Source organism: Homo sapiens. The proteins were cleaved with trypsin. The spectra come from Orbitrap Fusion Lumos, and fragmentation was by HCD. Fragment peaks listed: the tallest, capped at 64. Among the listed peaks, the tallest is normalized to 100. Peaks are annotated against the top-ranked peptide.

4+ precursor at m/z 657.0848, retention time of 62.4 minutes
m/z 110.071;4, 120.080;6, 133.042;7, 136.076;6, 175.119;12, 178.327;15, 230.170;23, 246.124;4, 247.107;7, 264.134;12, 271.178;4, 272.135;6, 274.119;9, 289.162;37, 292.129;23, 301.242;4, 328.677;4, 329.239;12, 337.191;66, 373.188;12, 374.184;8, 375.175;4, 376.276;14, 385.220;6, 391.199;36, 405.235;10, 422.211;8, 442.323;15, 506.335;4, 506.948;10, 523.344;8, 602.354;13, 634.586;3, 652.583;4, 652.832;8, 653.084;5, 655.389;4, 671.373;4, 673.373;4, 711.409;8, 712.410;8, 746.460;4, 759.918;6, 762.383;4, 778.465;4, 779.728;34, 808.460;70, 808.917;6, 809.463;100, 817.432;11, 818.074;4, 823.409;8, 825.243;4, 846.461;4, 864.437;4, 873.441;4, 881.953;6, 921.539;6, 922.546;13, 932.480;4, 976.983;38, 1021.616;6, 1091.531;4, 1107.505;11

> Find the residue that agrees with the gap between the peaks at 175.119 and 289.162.
The distance between the peaks is 114.043, which fits the residue mass of asparagine (N), 114.043.

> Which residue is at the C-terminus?
Arginine (R)

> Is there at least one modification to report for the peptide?
Yes. On the peptide: a TMT 6/10/11-plex tag on the N-terminus, carbamidomethylation on C3, carbamidomethylation on C4 and a TMT 6/10/11-plex tag on K11.

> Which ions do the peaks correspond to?
175.119 (y1), 289.162 (y2), 673.373 (y5), 337.191 (y5++), 759.918 (y10++), 506.948 (y10+++), 817.432 (y11++), 881.953 (y12++), 932.480 (y13++), 329.239 (b1), 442.323 (b2), 602.354 (b3), 762.383 (b4), 1107.505 (b7), 976.983 (b12++), 779.728 (b15+++), 272.135 (y2-NH3), 328.677 (y5-NH3++), 808.917 (y11-NH3++), 873.441 (y12-NH3++), 301.242 (a1), 652.583 (precursor-H2O++++), 652.832 (precursor-NH3++++), 385.220 (int DLR), 133.042 (imm(C(cam))), 230.170 (intact tag), 653.084 (precursor-NH3++++ M+1)

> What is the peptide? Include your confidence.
{"(tmt)-VIC(cam)C(cam)TEDMLEK(tmt)DLRDNR": "high, 99%"}

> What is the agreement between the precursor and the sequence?
m/z calculated: 657.0854. Resulting error: -1.0 ppm.